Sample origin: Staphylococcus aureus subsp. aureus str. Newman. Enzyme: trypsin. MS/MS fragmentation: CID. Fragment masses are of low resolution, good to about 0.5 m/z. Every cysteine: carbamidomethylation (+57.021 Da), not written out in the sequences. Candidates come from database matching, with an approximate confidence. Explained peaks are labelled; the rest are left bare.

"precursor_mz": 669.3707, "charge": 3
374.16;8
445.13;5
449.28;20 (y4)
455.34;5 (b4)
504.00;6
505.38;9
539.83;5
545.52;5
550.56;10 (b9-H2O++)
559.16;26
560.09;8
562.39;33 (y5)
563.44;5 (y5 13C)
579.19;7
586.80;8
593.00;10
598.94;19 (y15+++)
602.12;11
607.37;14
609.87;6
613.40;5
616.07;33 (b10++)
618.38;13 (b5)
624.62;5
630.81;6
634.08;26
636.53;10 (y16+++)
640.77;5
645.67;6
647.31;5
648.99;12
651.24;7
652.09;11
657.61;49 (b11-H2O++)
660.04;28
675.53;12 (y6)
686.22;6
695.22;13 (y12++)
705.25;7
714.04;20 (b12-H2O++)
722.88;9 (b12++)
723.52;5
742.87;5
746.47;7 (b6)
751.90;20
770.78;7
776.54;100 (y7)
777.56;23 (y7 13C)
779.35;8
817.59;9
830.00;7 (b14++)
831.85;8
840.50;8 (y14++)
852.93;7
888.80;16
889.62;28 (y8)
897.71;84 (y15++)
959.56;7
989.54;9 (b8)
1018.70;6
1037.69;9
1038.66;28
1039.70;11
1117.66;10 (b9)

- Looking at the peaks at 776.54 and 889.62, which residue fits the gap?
  A gap of 113.08 fits leucine or isoleucine (L/I), residue mass 113.08.

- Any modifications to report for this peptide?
  Negative.

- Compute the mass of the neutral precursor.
  That works out to 2005.090 Da: (m/z − 1.00728) × 3.

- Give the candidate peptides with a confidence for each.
  VLNQYKDQQITILTNSK
Probability: 99%

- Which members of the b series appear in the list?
  b4, b5, b6, b8, b9, b10, b12 and b14.

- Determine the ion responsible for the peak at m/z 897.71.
  Peak m/z 897.71 -> y15++: the last 15 residues (NQYKDQQITILTNSK), charge 2+.

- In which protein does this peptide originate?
  Staphopain A (sspP, P65825), residues 139 to 155.

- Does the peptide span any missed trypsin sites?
  Yes, 1: after K6.